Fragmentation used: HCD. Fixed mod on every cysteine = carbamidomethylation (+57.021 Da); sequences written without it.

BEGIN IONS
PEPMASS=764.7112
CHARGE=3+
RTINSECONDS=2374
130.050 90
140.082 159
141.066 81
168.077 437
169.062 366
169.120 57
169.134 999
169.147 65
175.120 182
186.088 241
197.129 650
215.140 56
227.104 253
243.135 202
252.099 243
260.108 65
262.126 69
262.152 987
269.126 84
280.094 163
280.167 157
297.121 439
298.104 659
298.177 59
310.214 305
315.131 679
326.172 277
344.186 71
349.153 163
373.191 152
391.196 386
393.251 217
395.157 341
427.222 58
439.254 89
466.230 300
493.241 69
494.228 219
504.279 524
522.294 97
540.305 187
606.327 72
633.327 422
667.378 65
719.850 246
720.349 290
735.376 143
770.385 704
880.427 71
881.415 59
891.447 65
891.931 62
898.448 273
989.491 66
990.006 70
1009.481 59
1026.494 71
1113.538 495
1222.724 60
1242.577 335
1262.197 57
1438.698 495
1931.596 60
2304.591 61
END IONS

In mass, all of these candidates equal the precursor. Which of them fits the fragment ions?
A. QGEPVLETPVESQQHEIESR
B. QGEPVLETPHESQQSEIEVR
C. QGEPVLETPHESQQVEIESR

QGEPVLETPVESQQHEIESR, choice A. Counting the matched b and y ions gives 16 for A, 8 for B and 12 for C.

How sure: secure
Peak annotations: 175.120 = y1, 262.152 = y2, 391.196 = y3, 504.279 = y4, 633.327 = y5, 770.385 = y6, 898.448 = y7, 1026.494 = y8, 1113.538 = y9, 1242.577 = y10, 1438.698 = y12, 719.850 = y12^2, 891.447 = y15^2, 989.491 = y17^2, 186.088 = b2, 315.131 = b3, 880.427 = y7-H2O, 881.415 = y7-NH3, 1009.481 = y8-NH3, 168.077 = b2-H2O, 169.062 = b2-NH3, 297.121 = b3-H2O, 298.104 = b3-NH3, 395.157 = b4-NH3, 493.241 = b5-H2O, 494.228 = b5-NH3, 606.327 = b6-H2O, 735.376 = b7-H2O, 169.134 = internal PV-CO, 197.129 = internal PV, 215.140 = internal LE-CO, 227.104 = internal EP, 243.135 = internal LE, 280.167 = internal TPV-H2O, 298.177 = internal TPV, 310.214 = internal PVL, 326.172 = internal EPV, 344.186 = internal LET, 427.222 = internal ETPV, 439.254 = internal EPVL, 540.305 = internal PVLET, 720.349 = y12^2 M+1